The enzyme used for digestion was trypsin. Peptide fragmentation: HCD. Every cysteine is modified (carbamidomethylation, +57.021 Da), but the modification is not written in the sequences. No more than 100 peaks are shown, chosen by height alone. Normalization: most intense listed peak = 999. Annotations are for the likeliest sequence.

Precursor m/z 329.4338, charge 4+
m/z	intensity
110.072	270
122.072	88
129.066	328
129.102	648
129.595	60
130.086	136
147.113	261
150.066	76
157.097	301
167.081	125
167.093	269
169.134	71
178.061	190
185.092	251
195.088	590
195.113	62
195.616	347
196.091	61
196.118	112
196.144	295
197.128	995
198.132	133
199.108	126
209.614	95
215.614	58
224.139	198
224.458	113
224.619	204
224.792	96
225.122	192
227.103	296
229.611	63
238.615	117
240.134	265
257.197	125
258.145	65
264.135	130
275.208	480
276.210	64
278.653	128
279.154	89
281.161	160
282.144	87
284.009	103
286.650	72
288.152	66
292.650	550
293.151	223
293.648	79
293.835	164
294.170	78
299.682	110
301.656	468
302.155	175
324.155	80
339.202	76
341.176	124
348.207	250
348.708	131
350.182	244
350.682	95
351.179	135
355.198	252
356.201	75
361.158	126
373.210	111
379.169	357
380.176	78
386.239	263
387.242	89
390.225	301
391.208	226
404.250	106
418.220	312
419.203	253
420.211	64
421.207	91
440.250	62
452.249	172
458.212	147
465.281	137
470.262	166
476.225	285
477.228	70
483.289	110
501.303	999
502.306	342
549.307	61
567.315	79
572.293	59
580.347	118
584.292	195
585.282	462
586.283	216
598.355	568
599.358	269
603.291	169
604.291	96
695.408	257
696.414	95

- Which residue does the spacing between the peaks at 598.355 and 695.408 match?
  That is a gap of 97.053, so it matches proline (P) (residue mass 97.053).

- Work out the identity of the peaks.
  immonium H 110.072, y(1)-H2O+ 129.102, y(2)-NH3++ 129.595, y(1)-NH3+ 130.086, y(1)+ 147.113, b(4)-H2O++ 209.614, b(2)-H2O+ 224.139, y(2)-H2O+ 257.197, y(2)+ 275.208, y(2)+ 13C 276.210, b(3)-H2O+ 281.161, b(3)-NH3+ 282.144, y(8)+++ 293.835, y(8)+++ 13C 294.170, y(5)++ 299.682, b(6)-H2O++ 301.656, b(6)-H2O++ 13C 302.155, int. PPE 324.155, y(6)-H2O++ 339.202, y(6)++ 348.207, y(6)++ 13C 348.708, b(7)-H2O++ 350.182, b(7)-H2O++ 13C 350.682, int. PEK 355.198, int. PEK 13C 356.201, int. GHPS 379.169, int. GHPS 13C 380.176, y(3)-H2O+ 386.239, y(3)-H2O+ 13C 387.242, y(3)+ 404.250, b(4)-H2O+ 418.220, b(4)-NH3+ 419.203, int. PPPE 421.207, y(8)++ 440.250, int. PPEK 452.249, y(4)-H2O+ 483.289, y(4)+ 501.303, y(4)+ 13C 502.306, int. PPPEK 549.307, y(5)-H2O+ 580.347, y(5)+ 598.355, y(5)+ 13C 599.358, b(6)-NH3+ 603.291, b(6)-NH3+ 13C 604.291, y(6)+ 695.408, y(6)+ 13C 696.414

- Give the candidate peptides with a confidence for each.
  1) QIGHPSPPPEKK (99%)

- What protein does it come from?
  Tumor necrosis factor ligand superfamily member 6 (FASLG, P48023), residues 130 to 141.

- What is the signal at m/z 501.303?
  What appears at m/z 501.303 is y(4)+, namely the last 4 residues (PEKK), charge 1+.

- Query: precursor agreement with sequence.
  The calculated m/z is 329.4346, so the error is -2.3 ppm.